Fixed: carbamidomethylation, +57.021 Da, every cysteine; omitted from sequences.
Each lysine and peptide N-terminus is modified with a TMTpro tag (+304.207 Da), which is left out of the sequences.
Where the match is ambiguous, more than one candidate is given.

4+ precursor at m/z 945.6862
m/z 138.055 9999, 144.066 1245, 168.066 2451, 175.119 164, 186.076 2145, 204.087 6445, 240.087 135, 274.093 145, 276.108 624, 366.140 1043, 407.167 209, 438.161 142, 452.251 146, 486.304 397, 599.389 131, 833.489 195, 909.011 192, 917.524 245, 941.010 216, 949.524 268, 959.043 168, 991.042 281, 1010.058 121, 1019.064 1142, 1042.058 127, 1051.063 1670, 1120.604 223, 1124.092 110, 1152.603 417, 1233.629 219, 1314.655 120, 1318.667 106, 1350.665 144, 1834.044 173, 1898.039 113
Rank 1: M(ox)IENGSLSFLPTLR with an N-glycan of about 1882 Da, composition not settled (0.90)
Measured neutral mass: 3778.716 Da
Identified fragments: HexNAc fragment (138.055), HexNAc fragment (144.066), HexNAc-2H2O (168.066), y1 (175.119), HexNAc-H2O (186.076), HexNAc (204.087), NeuAc-H2O (274.093), HexHexNAc (366.140), b1 (452.251), y4 (486.304), y5 (599.389), y7 (833.489), Y0(2+) (949.524), Y1(2+) (1051.063), Y1+Fuc(2+) (1124.092), Y3(2+) (1233.629), Y4(2+) (1314.655), Y0 (1898.039)

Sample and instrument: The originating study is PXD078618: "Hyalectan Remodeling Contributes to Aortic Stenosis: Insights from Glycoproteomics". The specimen is from Homo sapiens. The sample: material: aortic valve leaflet; extract: guanidine HCl extract, glycopeptide enriched (HILIC-Z); multiplexed groups: control valve, noncalcified and calcified regions of diseased valve, pooled reference. Digestion enzyme: trypsin. Which instrument and fragmentation? Orbitrap Ascend and HCD.